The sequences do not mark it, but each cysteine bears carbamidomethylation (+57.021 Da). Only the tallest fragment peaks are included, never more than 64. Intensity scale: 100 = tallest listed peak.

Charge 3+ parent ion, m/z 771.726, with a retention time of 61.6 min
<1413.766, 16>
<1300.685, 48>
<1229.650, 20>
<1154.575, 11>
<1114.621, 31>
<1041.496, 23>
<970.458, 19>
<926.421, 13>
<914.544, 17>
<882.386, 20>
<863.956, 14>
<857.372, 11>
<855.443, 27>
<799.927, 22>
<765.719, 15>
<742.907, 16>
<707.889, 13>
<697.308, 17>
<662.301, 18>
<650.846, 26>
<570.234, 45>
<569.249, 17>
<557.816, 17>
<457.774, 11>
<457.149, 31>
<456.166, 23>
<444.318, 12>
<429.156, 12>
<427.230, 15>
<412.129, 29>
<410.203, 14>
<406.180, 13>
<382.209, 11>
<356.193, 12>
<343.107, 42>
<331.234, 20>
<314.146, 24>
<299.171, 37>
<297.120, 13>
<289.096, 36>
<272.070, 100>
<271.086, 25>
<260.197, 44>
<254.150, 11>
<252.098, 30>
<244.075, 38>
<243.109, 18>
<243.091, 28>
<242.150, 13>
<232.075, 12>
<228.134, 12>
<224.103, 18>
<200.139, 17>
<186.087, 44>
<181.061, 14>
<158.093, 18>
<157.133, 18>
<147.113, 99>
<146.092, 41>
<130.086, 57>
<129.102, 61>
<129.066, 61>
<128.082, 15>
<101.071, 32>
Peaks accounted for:
101.07 → a1
129.10 → y1-H2O
130.09 → y1-NH3
147.11 → y1
158.09 → internal AN-CO
186.09 → internal AN
200.14 → internal NL-CO
228.13 → internal NL
232.08 → internal CA
242.15 → internal LQ
243.11 → internal QN
260.20 → y2
271.09 → b2-H2O
272.07 → b2-NH3
289.10 → b2
299.17 → internal ANL
314.15 → internal QNA
331.23 → y3
343.11 → b3-NH3
356.19 → internal NLQ
427.23 → internal ANLQ
444.32 → y4
456.17 → b4-H2O
457.15 → b4-NH3
457.77 → y8²⁺
557.82 → y10²⁺
569.25 → b5-H2O
570.23 → b5-NH3
650.85 → y12²⁺
697.31 → b6-H2O
742.91 → y14²⁺
765.72 → precursor-H2O³⁺
799.93 → y15²⁺
855.44 → y16-NH3²⁺
863.96 → y16²⁺
882.39 → b8-H2O
914.54 → y8
926.42 → b17-H2O²⁺
1114.62 → y10
1229.65 → y11
1300.69 → y12
1413.77 → y13
Sequence: QCANLQNAIADAEQRGELALK [99%]
Modified residues: only the fixed ones | Elemental formula: C95H161N31O34S | Bonds covered: 13 of 20 | Source protein: Keratin, type II cytoskeletal 5 (KRT5, P13647) | Location: 406-426 | Precursor neutral mass: 2312.156 Da | Order not fixed by the main ion series: Q1-C2, A3-L5, A12-E13, Q14-E17

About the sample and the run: Sample from Mus musculus. Conditions of this sample: treatment: germ-free. The protease used was trypsin. Fragmentation mode: HCD.